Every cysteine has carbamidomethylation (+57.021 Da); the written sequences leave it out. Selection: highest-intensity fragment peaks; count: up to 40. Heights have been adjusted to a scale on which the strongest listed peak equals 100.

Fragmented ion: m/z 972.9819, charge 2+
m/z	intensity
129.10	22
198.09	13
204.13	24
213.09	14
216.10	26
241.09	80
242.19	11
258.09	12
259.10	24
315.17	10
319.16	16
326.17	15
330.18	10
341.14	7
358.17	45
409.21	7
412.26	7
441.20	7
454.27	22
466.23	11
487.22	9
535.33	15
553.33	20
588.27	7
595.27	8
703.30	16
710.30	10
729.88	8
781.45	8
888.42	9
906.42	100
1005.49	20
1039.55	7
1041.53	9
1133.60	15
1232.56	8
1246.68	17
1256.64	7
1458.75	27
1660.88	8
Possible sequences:
- [+43.0058]-SQVEPDIKVPVDEFDGK	99%
Modifications: carbamylation on the N-terminus
Calculated mass: 1943.9476 Da
Bond coverage: 12 of 16
Taxon: Homo sapiens
Observed mass: 1943.949 Da
Order taken from the database: S1-Q2, P5-D6, P10-V11, G16-K17
Fragment matches:
129.10	22	y1-18
198.09	13	?
204.13	24	y2
213.09	14	int. PD
216.10	26	?
241.09	80	b2-18
242.19	11	int. IK
258.09	12	?
259.10	24	b2
315.17	10	?
319.16	16	y3
326.17	15	int. VEP
330.18	10	a3
341.14	7	b3-17
358.17	45	b3
409.21	7	?
412.26	7	?
441.20	7	int. VEPD
454.27	22	int. PDIK
466.23	11	y4
487.22	9	b4
535.33	15	?
553.33	20	int. PDIKV
588.27	7	int. PVDEF
595.27	8	y5
703.30	16	int. PVDEFD
710.30	10	y6
729.88	8	y13(2+)
781.45	8	?
888.42	9	?
906.42	100	y8
1005.49	20	y9
1039.55	7	b9
1041.53	9	?
1133.60	15	y10
1232.56	8	?
1246.68	17	y11
1256.64	7	?
1458.75	27	y13
1660.88	8	?

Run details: The sample was sourced from Homo sapiens. The sample: clinical group: histologically normal; time: adult; material: monocytes; extract: basic reversed-phase peptide fractionation; method: basic reversed-phase fractionation, LTQ Orbitrap Elite; fraction: 21. The method of fragmentation was HCD.